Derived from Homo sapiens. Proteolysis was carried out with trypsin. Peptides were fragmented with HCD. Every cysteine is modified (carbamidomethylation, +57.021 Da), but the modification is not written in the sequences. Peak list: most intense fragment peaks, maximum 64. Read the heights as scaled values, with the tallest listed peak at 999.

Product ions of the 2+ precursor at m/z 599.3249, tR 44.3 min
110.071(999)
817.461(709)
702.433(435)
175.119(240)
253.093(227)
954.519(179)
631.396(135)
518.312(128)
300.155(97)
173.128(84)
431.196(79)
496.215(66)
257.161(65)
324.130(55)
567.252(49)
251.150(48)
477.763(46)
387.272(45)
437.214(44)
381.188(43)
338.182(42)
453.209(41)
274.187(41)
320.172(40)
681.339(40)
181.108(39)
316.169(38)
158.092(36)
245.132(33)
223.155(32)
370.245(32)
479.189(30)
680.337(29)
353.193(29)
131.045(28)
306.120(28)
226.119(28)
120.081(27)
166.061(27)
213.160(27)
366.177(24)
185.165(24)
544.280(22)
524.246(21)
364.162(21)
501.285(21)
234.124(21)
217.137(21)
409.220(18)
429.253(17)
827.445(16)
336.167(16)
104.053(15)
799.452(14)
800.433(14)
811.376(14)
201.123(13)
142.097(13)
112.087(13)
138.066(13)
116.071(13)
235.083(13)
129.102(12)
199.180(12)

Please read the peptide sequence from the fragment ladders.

The uncharged mass of the precursor at m/z 599.3249 (2+) is 1196.635 Da.

The y ladder begins at 19.018 (water plus a proton) and is read from the C-terminus:
y1 175.119: +156.101 = R
y2 274.187: +99.068 = V
y3 387.272: +113.085 = L/I
y4 518.312: +131.040 = M
y5 631.396: +113.084 = L/I
y6 702.433: +71.037 = A
y7 817.461: +115.028 = D
y8 954.519: +137.058 = H
Beyond the last y ion, up to the whole peptide (MH+): 243.12 = maybe D + K, or R + S; order not shown

b series, reading in from the N-terminus, initial value a proton (1.007):
b1 131.045: +130.038 = S with the terminal +43.01
b3 381.188: +250.143 = maybe H + L/I; order not shown
b4 496.215: +115.027 = D
b5 567.252: +71.037 = A
b6 680.337: +113.085 = L/I
b7 811.376: +131.039 = M
Mass difference, last b ion to MH+ minus H2O: 368.26 = a gap that this step does not resolve

Given the precursor mass, the b ion at 131.045 and the y ion at 954.519 break bonds that are 113.09 apart: L/I

The matching sequence is [Carbamyl]-SLHDAIMIVR, which has a calculated mass of 1196.634 Da. Note that the steps do not separate L from I.

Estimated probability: 99%
Fragment assignments:
mz,ion
104.053,Imm-M
110.071,Imm-H
112.087,Imm-R-NH3
131.045,b1+
158.092,y1-NH3+
175.119,y1+
185.165,int. IV-CO
213.160,int. IV
217.137,int. IM-CO
223.155,int. LH-CO
226.119,b2-H2O+
245.132,int. IM
251.150,int. LH
253.093,int. HD
257.161,y2-NH3+
274.187,y2+
300.155,int. DAI
316.169,int. AIM
324.130,int. HDA
353.193,a3+
366.177,int. LHD
370.245,y3-NH3+
381.188,b3+
387.272,y3+
429.253,int. AIMI
431.196,int. DAIM
437.214,int. LHDA
477.763,y8++
496.215,b4+
501.285,y4-NH3+
518.312,y4+
567.252,b5+
631.396,y5+
680.337,b6+
702.433,y6+
799.452,y7-H2O+
800.433,y7-NH3+
811.376,b7+
817.461,y7+
954.519,y8+